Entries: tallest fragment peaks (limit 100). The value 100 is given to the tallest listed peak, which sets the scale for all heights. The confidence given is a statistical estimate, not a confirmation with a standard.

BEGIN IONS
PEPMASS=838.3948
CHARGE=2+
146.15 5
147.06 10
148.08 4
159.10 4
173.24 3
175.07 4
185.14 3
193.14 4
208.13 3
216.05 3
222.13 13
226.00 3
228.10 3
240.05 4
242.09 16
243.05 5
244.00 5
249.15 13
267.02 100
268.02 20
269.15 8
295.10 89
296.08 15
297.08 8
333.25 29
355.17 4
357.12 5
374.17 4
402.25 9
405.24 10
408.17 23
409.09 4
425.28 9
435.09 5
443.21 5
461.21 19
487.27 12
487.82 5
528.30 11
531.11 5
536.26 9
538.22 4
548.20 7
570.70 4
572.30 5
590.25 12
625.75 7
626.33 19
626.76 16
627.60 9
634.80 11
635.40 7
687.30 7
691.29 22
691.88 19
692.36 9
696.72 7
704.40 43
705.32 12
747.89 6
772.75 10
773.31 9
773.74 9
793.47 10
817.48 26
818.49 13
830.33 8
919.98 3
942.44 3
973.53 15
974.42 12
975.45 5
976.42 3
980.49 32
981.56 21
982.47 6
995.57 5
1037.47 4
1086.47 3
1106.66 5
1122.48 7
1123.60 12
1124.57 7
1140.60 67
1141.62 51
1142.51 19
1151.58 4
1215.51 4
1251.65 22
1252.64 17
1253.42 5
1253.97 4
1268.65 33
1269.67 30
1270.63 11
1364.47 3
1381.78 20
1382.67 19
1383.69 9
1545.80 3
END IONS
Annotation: 147.06 y1, 267.02 a2, 295.10 b2, 333.25 y3, 408.17 b3, 409.09 b3 M+1, 443.21 y4-H2O, 461.21 y4, 536.26 b4, 572.30 y5-H2O, 590.25 y5, 634.80 y10^2, 687.30 y6-NH3, 691.29 y11^2, 704.40 y6, 705.32 y6 M+1, 817.48 y7, 818.49 y7 M+1, 980.49 y8, 981.56 y8 M+1, 1086.47 b8, 1122.48 y9-H2O, 1123.60 y9-NH3, 1124.57 y9-NH3 M+1, 1140.60 y9, 1141.62 y9 M+1, 1215.51 b9, 1251.65 y10-NH3, 1252.64 y10-NH3 M+1, 1268.65 y10, 1269.67 y10 M+1, 1381.78 y11
Match: MYLQC[Carbamidomethyl]YINEKGEK
Confidence in the match: 99%
Modifications: carbamidomethylation on C5 | Molecular formula: C73H114N18O23S2 | Calculated mass: 1674.7746 Da | Explained intensity: 60% | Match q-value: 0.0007 | Precursor neutral mass: 1674.775 Da | Residues whose order the peaks leave open: M1-Y2, G11-E12

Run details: Sample from Arabidopsis thaliana. The sample: material: seedlings (2-week-old); extract: anti-GFP immunoprecipitate. Enzyme: trypsin. The instrument was Orbitrap Fusion. Fragment tolerance: 0.5 m/z.